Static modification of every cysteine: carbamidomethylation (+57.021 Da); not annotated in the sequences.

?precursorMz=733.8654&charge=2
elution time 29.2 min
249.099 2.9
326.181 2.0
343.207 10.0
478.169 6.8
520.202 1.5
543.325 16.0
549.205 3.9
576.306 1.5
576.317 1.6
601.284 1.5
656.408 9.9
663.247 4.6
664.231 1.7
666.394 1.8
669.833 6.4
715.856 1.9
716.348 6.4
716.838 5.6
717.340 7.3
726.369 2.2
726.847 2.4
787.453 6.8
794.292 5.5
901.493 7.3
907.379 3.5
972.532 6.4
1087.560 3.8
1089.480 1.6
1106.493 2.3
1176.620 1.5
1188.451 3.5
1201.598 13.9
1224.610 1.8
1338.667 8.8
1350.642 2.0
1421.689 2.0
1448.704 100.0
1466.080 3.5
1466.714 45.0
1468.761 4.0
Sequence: QHNDANMISIPAR (confident)
PTMs: none | Elemental formula: C60H99N21O20S | Mass error: +4.5 ppm | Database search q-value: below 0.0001 | Source protein: Ribose 5-phosphate isomerase B (rpiB, A0A3M7LGT3) | Location: 98-110 | Taxon: Chryseobacterium nematophagum | Order not fixed by the main ion series: S9-I10, P11-R13
Fragment matches:
343.207,y3 +PAR
543.325,y5 +SI
656.408,y6 +I
787.453,y7 +M
901.493,y8 +N
972.532,y9 +A
1087.560,y10 +D
1201.598,y11 +N
1338.667,y12 +H
669.833,y12++
326.181,y3-NH3
249.099,b2-NH3
478.169,b4-NH3
549.205,b5-NH3
663.247,b6-NH3
794.292,b7-NH3
907.379,b8-NH3
1106.493,b10-H2O
1466.714,precursor

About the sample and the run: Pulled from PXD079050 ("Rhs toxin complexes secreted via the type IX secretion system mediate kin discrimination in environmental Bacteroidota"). organism=Chryseobacterium nematophagum. Experimental condition: material: culture supernatant (secreted proteins); time: overnight culture; extract: TCA precipitation. The digest was prepared with trypsin. The instrument used was timsTOF HT.